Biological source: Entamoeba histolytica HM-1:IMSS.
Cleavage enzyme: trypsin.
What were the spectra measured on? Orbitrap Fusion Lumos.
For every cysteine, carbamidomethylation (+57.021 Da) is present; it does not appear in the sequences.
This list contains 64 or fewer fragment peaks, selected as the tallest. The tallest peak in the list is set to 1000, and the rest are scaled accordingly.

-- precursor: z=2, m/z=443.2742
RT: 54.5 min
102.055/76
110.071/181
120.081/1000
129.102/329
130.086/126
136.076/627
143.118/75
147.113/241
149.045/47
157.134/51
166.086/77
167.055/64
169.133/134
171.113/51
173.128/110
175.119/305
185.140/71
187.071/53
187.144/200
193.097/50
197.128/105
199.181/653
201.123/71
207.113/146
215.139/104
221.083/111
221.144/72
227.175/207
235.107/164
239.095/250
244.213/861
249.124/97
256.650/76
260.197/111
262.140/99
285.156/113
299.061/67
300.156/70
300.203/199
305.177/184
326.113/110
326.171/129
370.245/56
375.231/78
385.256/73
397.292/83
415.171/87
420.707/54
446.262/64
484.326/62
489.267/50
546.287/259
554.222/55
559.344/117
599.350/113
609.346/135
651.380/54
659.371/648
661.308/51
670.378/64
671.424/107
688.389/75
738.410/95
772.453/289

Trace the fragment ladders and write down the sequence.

The neutral mass calculated from the precursor m/z 443.2742 and charge 2+ is 884.534 Da.

Beginning at water plus a proton (19.018), read the y ions from the C-terminus:
y1 147.113: +128.095 = K
y2 262.140: +115.027 = D
y4 489.267: +227.127 = a gap that may be A + R, or L/I + N, or Q + V (this step gives no order)
y5 546.287: +57.020 = G
y6 659.371: +113.084 = L/I
y7 772.453: +113.082 = L/I
Last y ion to whole peptide (MH+): 113.09 = L/I

Combined: LLLG<gap 227.127>DK. These steps give only the mass of each gap. I and L are not distinguished.

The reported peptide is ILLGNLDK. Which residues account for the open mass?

NL weighs 227.127, for the gap of 227.127.
The whole peptide comes to 884.533 Da, against 884.534 measured.

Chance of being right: 99%
Fragment assignments: 147.11 is y1; 262.14 is y2; 489.27 is y4; 546.29 is y5; 659.37 is y6; 772.45 is y7; 227.18 is b2; 129.10 is y1-H2O; 130.09 is y1-NH3; 199.18 is a2; 285.16 is int. LGN